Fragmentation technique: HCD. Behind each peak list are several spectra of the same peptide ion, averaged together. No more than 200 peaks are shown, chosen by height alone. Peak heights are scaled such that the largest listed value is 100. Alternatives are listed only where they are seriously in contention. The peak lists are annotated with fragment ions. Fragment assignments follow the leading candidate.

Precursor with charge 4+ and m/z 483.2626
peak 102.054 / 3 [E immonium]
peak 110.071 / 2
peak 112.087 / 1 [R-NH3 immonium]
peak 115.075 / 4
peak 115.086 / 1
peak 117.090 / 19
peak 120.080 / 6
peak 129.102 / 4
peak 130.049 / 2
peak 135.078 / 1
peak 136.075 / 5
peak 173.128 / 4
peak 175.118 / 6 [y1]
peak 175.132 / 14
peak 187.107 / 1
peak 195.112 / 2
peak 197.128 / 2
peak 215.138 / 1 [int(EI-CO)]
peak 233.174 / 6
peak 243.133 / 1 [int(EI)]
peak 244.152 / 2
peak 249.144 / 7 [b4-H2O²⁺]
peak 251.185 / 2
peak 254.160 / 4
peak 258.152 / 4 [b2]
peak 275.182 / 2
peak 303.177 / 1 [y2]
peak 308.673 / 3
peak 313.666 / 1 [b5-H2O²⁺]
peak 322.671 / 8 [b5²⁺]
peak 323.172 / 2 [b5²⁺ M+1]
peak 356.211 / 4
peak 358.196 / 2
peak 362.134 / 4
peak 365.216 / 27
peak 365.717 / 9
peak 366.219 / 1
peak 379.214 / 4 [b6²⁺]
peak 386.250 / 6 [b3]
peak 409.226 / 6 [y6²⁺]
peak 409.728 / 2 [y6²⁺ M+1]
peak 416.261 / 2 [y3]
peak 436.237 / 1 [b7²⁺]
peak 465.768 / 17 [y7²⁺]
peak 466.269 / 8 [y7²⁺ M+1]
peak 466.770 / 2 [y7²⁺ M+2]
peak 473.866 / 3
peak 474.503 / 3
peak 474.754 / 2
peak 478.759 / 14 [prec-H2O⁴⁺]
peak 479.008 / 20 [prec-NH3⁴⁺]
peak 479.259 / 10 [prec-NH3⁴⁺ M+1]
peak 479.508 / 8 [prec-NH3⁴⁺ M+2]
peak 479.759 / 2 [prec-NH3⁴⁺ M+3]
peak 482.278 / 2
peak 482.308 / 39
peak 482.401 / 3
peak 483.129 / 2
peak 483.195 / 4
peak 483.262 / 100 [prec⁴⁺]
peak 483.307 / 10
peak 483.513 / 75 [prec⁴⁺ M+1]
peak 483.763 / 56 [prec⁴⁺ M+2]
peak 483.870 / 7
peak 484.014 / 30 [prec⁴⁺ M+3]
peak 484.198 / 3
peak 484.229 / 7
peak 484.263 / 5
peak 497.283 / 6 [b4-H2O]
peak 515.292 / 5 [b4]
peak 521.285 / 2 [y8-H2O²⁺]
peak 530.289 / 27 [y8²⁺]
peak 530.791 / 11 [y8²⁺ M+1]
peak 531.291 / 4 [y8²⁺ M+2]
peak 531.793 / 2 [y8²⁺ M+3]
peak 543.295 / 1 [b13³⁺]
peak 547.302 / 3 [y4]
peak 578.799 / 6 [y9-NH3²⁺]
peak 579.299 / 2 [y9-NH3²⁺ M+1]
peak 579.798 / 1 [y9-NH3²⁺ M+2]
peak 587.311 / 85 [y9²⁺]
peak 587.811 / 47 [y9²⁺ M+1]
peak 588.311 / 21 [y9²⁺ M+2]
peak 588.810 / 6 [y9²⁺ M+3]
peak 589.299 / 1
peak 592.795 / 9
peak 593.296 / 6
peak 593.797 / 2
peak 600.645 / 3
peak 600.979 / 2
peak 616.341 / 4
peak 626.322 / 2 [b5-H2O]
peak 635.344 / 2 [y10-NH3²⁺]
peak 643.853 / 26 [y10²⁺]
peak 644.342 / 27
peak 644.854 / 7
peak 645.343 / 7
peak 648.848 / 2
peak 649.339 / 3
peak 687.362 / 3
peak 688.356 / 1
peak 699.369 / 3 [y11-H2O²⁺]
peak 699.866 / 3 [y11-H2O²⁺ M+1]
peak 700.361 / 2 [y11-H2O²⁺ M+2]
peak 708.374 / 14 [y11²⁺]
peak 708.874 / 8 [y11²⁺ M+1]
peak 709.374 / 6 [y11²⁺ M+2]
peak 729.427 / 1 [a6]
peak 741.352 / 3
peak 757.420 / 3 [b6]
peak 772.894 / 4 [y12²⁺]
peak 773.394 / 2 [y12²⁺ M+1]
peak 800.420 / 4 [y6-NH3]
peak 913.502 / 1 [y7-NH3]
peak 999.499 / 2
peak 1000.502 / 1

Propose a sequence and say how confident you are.
RTKEEINELNRMIQR
Probability correct: 0.99

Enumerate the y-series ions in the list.
y1, y2, y3, y4, y6, y7, y8, y9, y10, y11 and y12.